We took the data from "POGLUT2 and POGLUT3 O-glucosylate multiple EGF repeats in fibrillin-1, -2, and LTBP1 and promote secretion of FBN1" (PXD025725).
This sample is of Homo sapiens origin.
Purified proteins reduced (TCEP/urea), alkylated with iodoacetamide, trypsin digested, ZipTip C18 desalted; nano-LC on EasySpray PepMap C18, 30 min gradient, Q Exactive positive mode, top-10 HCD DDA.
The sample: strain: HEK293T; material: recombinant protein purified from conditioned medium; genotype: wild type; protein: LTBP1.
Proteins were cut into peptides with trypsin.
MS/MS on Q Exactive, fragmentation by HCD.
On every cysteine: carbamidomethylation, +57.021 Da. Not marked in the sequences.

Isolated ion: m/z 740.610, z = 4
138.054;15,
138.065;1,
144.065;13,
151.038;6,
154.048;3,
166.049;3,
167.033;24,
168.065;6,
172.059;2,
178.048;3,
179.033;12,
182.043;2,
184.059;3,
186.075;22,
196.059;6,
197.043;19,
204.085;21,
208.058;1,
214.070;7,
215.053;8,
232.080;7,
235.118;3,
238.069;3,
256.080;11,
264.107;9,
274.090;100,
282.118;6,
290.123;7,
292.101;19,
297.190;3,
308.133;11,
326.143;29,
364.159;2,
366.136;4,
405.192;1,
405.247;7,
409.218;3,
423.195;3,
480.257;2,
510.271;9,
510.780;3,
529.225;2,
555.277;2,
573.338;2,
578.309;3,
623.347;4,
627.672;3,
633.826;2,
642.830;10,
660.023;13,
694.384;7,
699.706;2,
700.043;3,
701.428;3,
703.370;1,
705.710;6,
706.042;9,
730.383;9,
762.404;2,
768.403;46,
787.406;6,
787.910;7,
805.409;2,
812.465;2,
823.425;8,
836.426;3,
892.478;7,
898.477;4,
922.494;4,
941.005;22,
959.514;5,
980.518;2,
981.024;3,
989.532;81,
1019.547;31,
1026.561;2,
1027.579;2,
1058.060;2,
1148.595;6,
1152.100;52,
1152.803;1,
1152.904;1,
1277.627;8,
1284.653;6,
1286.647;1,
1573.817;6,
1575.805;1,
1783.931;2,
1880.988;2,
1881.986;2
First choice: STHPPPLPAKEEPVEALTFSR with O-linked sugar of composition HexNAc1Hex1NeuAc1 (+656.228 Da) (unlocalised) (90%)
Neutral mass: 2958.411 Da
Identified fragments:
- 274.090: oxonium NeuAc-H2O
- 989.532: y18++
- 1152.100: Y0++
- 768.403: Y0+++
- 1019.547: y9
- 326.143: b3
- 941.005: y17++
- 186.075: oxonium HexNAc-H2O
- 204.085: oxonium HexNAc
- 292.101: oxonium NeuAc
- 138.054: oxonium HexNAc fragment
- 660.023: y18+++
- 144.065: oxonium HexNAc fragment
- 308.133: b3-H2O
- 642.830: b12++
- 706.042: y19+++ isotope
- 730.383: b7
- 1277.627: y11
- 823.425: y7
- 694.384: y6
- 405.247: int PPPL
- 892.478: y16++
- 787.910: y14++ isotope
- 1148.595: y10
- 705.710: y19+++
- 168.065: oxonium HexNAc-2H2O
- 1284.653: b12
- 1573.817: y14
- 787.406: y14++
- 898.477: b9
- 623.347: y5
- 366.136: oxonium HexHexNAc
- 922.494: y8
- 235.118: int HP
- 627.672: y17+++
- 578.309: b11++
- 409.218: y3
- 297.190: int PAK
- 981.024: y18-NH3++
- 423.195: b4
- 1881.986: y17 isotope
- 1783.931: y16
- 1026.561: b10
- 555.277: int PAKEE
- 805.409: b15++
- 633.826: b12-H2O++
- 1058.060: y19++
- 573.338: int PPPLPA
- 980.518: y18-H2O++
- 1880.988: y17
- 703.370: y12++